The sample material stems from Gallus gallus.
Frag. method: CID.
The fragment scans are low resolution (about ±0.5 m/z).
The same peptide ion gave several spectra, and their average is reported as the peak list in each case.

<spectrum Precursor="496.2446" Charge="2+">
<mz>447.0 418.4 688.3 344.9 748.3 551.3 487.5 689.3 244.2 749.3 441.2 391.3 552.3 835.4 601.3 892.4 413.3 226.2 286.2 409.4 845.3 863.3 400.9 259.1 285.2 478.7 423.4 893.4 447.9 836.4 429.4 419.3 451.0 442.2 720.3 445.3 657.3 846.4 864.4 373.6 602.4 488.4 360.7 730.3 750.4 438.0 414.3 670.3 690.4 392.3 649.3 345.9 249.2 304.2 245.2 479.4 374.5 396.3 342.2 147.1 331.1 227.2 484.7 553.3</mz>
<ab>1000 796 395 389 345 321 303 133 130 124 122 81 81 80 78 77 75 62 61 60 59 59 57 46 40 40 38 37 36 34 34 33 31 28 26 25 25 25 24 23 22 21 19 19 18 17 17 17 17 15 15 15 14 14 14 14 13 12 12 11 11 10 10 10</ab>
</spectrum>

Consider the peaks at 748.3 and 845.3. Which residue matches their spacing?
The gap is 97.0, which matches proline (P), residue mass 97.1.

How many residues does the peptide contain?
8 amino acid residues.

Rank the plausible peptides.
VGFHC[+57.0215]FPK, 0.99

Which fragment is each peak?
147.1: y1; 244.2: y2; 391.3: y3; 551.3: y4; 688.3: y5; 344.9: y5++; 835.4: y6; 418.4: y6++; 892.4: y7; 447.0: y7++; 441.2: b4; 601.3: b5; 748.3: b6; 845.3: b7; 226.2: y2-H2O; 286.2: b3-H2O; 413.3: a4; 720.3: a6; 487.5: p-H2O++; 392.3: y3 iso1; 442.2: b4 iso1; 552.3: y4 iso1; 602.4: b5 iso1; 689.3: y5 iso1; 749.3: b6 iso1; 836.4: y6 iso1; 846.4: b7 iso1; 893.4: y7 iso1

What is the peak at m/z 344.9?
m/z 344.9 represents y5++, namely the last 5 residues (HCFPK), charge 2+.

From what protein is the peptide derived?
Vitellogenin-1 (VTG1, P87498), residues 1866 to 1873.